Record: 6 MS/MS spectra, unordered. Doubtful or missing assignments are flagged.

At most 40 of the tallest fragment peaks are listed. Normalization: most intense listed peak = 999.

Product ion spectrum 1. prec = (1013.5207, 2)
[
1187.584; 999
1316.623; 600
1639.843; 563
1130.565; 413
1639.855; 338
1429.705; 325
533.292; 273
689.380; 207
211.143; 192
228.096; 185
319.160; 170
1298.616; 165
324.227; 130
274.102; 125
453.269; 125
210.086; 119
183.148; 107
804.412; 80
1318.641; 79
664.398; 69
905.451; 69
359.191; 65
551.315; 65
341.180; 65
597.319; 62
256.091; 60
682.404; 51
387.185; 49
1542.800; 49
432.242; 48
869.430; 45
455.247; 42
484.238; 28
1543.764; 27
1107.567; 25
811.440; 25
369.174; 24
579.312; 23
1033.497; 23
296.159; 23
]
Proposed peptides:
#1 GS[+27.9949]TLPLLEGPQTDGVTIGDK (confidence 45%)
#2 GST[+27.9949]LPLLEGPQTDGVTIGDK (confidence 35%)
#3 [+27.9949]-GSTLPLLEGPQTDGVTIGDK (confidence 5%)
Explained peaks under the best match:
m/z 183.148: int(LP-CO)
m/z 211.143: int(LP)
m/z 256.091: b3-H2O
m/z 274.102: b3
m/z 319.160: y3
m/z 324.227: int(LPL)
m/z 359.191: a4
m/z 369.174: b4-H2O
m/z 387.185: b4
m/z 432.242: y4
m/z 453.269: int(PLLE)
m/z 484.238: b5
m/z 533.292: y5
m/z 579.312: b6-H2O
m/z 597.319: b6
m/z 689.380: y7
m/z 804.412: y8
m/z 905.451: y9
m/z 1033.497: y10
m/z 1130.565: y11
m/z 1187.584: y12
m/z 1298.616: y13-H2O
m/z 1316.623: y13
m/z 1429.705: y14
m/z 1542.800: y15
m/z 1639.855: y16

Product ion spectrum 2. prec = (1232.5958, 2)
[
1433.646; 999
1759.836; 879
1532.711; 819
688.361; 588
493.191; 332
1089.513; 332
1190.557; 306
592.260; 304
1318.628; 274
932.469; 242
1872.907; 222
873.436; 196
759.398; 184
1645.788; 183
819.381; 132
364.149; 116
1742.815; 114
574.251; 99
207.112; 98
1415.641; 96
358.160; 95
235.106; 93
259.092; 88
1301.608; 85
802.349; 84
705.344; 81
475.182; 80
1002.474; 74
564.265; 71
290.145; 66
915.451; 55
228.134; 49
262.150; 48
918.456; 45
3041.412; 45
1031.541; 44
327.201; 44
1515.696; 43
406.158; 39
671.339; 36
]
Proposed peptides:
#1 SFEEVINLVDQTSENAPTTVS[+27.9949]R (confidence 40%)
#2 SFEEVINLVDQTSENAPT[+27.9949]TVSR (confidence 25%)
#3 SFEEVINLVDQTSENAPTT[+27.9949]VSR (confidence 25%)
Explained peaks under the best match:
m/z 207.112: a2
m/z 228.134: int(IN)
m/z 235.106: b2
m/z 259.092: int(EE)
m/z 290.145: y2
m/z 327.201: int(VIN)
m/z 358.160: int(EEV)
m/z 364.149: b3
m/z 406.158: int(FEE)
m/z 475.182: b4-H2O
m/z 493.191: b4
m/z 564.265: a5
m/z 574.251: b5-H2O
m/z 592.260: b5
m/z 671.339: y6-NH3
m/z 688.361: y6
m/z 705.344: b6
m/z 759.398: y7
m/z 802.349: b7-NH3
m/z 819.381: b7
m/z 873.436: y8
m/z 915.451: b8-NH3
m/z 932.469: b8
m/z 1002.474: y9
m/z 1031.541: b9
m/z 1089.513: y10
m/z 1190.557: y11
m/z 1301.608: y12-NH3
m/z 1318.628: y12
m/z 1415.641: y13-H2O
m/z 1433.646: y13
m/z 1515.696: y14-NH3
m/z 1532.711: y14
m/z 1645.788: y15
m/z 1742.815: y16-NH3
m/z 1759.836: y16
m/z 1872.907: y17

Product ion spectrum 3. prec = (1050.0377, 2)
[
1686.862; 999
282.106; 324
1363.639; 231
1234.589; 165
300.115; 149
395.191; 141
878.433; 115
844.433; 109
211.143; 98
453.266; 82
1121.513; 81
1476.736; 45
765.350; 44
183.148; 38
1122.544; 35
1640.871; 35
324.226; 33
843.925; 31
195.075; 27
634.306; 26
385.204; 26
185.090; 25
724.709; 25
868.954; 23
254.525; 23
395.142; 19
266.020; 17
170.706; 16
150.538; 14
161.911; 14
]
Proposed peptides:
#1 DPSLPLLELQDIMTS[+27.9949]VSGR (confidence 35%)
#2 DPSLPLLELQDIMTSVS[+27.9949]GR (confidence 35%)
#3 DPSLPLLELQDIMT[+27.9949]SVSGR (confidence 20%)
Explained peaks under the best match:
m/z 183.148: int(LP-CO)
m/z 185.090: a2
m/z 195.075: b2-H2O
m/z 211.143: int(LP)
m/z 282.106: b3-H2O
m/z 300.115: b3
m/z 324.226: int(LPL)
m/z 395.191: b4-H2O
m/z 453.266: int(PLLE)
m/z 634.306: y6
m/z 765.350: y7
m/z 843.925: y15^2
m/z 878.433: y8
m/z 1121.513: y10
m/z 1234.589: y11
m/z 1363.639: y12
m/z 1476.736: y13
m/z 1686.862: y15

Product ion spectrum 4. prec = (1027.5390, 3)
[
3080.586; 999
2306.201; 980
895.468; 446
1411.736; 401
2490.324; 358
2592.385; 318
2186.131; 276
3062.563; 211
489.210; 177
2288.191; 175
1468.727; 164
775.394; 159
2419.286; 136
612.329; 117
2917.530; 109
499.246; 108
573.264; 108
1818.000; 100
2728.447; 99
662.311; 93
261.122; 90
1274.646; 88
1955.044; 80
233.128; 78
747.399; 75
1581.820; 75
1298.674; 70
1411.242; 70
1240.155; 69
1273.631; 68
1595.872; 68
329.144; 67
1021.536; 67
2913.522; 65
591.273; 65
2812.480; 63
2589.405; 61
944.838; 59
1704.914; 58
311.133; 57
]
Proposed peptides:
#1 YPSGSVALPSQWLLIGHHELPPVLHTTM (confidence 99%)
Explained peaks:
m/z 233.128: a2
m/z 261.122: b2
m/z 329.144: int(PSGS)
m/z 489.210: y4
m/z 499.246: int(PSGSVA)
m/z 573.264: b6-H2O
m/z 591.273: b6
m/z 662.311: b7
m/z 747.399: a8
m/z 775.394: b8
m/z 895.468: y8
m/z 1021.536: parent-H2O^3
m/z 1240.155: b23^2
m/z 1274.646: y11
m/z 1468.727: y13
m/z 1581.820: y14
m/z 2186.131: b20
m/z 2288.191: y20-H2O
m/z 2306.201: y20
m/z 2419.286: y21
m/z 2490.324: y22
m/z 2589.405: y23
m/z 2592.385: b24
m/z 2812.480: b26-H2O
m/z 2913.522: b27-H2O
m/z 2917.530: y27
m/z 3080.586: parent

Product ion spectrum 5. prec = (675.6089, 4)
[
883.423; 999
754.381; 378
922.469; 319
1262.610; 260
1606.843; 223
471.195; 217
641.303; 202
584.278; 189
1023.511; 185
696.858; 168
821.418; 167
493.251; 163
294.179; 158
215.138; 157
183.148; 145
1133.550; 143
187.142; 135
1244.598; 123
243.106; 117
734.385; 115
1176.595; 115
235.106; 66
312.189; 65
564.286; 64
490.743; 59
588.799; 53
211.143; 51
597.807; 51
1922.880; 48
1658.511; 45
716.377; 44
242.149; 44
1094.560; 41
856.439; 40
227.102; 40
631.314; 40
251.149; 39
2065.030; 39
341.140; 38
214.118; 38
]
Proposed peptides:
#1 DFAHLGLEPITLLQQTTSGLAHLHS (confidence 99%)
Explained peaks:
m/z 183.148: int(PI-CO)
m/z 187.142: int(IT-CO)
m/z 211.143: int(PI)
m/z 215.138: int(IT)
m/z 227.102: int(EP)
m/z 235.106: a2
m/z 242.149: int(LQ)
m/z 243.106: y2
m/z 251.149: int(HL)
m/z 294.179: int(PIT-H2O)
m/z 312.189: int(PIT)
m/z 471.195: b4
m/z 490.743: b9^2
m/z 493.251: y4
m/z 564.286: y5
m/z 584.278: b5
m/z 588.799: b11-H2O^2
m/z 597.807: b11^2
m/z 631.314: y12-H2O^2
m/z 641.303: b6
m/z 696.858: y13^2
m/z 716.377: y7-H2O
m/z 734.385: y7
m/z 754.381: b7
m/z 821.418: y8
m/z 883.423: b8
m/z 922.469: y9
m/z 1023.511: y10
m/z 1133.550: y11-H2O
m/z 1176.595: b11-H2O
m/z 1262.610: y12-NH3
m/z 1606.843: y15

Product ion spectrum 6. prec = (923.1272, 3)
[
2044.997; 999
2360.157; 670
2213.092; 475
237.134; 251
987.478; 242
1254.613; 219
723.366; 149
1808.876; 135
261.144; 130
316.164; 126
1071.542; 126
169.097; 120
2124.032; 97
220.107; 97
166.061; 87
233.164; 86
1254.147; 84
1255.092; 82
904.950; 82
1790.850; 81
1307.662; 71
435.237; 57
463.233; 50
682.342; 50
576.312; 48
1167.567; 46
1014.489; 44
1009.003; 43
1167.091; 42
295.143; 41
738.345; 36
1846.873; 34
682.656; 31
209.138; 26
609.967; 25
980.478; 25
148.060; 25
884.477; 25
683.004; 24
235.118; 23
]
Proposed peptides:
#1 VHPTLGSGTAETRPPENTQAPAFFLE (confidence 90%)
Explained peaks:
m/z 148.060: y1
m/z 169.097: int(AP)
m/z 209.138: a2
m/z 235.118: int(HP)
m/z 237.134: b2
m/z 261.144: y2
m/z 295.143: int(FF)
m/z 316.164: int(PAF)
m/z 435.237: b4
m/z 463.233: int(PAFF)
m/z 576.312: int(PAFFL)
m/z 723.366: y6
m/z 987.478: b19^2
m/z 1014.489: b20-NH3^2
m/z 1071.542: b21^2
m/z 1167.091: y22^2
m/z 1307.662: b13
m/z 1846.873: y16
m/z 2044.997: b20
m/z 2124.032: b21-H2O
m/z 2213.092: b22
m/z 2360.157: b23

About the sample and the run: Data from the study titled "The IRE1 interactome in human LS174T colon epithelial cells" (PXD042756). The sample material stems from Homo sapiens. The digesting enzyme was trypsin. Acquisition instrument: Q Exactive. Charge deconvolution was applied to those fragments whose charge was readable.